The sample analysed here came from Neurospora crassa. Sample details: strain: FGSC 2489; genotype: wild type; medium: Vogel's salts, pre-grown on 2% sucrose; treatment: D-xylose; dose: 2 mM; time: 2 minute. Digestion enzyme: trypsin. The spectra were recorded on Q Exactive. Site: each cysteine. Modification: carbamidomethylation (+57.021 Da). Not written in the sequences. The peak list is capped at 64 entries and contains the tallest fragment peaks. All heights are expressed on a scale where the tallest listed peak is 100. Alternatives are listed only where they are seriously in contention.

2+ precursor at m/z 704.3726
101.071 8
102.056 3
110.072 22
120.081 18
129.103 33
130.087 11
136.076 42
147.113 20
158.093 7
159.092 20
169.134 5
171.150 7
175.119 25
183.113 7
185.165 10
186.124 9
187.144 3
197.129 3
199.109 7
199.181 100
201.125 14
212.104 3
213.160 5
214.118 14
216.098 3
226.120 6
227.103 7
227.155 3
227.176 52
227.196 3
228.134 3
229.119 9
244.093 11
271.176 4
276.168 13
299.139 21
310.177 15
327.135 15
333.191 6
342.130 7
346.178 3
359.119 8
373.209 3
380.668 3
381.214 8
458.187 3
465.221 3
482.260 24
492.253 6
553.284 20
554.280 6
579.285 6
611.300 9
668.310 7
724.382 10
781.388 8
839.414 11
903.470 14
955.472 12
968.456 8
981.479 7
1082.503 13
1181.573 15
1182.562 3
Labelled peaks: 147.113 is y1, 310.177 is y2, 381.214 is y3, 482.260 is y4, 611.300 is y5, 724.382 is y6, 839.414 is y7, 968.456 is y8, 1082.503 is y9, 1181.573 is y10, 227.176 is b2, 129.103 is y1-H2O, 130.087 is y1-NH3, 199.181 is a2, 185.165 is IV-CO internal, 186.124 is VN-CO internal, 201.125 is DL-CO internal, 213.160 is IV internal, 214.118 is VN internal, 216.098 is NE-CO internal, 229.119 is DL internal, 244.093 is NE internal, 359.119 is NED internal, 458.187 is VNED internal, 102.056 is immonium E, 136.076 is immonium Y
Peptide call: IIVNEDLETAYK
Match confidence: very high, 99%
Chemical formula: C63H102N14O22
Theoretical neutral mass: 1406.7293 Da
Error: +0.9 ppm
Intensity explained: 59%
Species: Neurospora crassa
Residues whose order the peaks leave open: none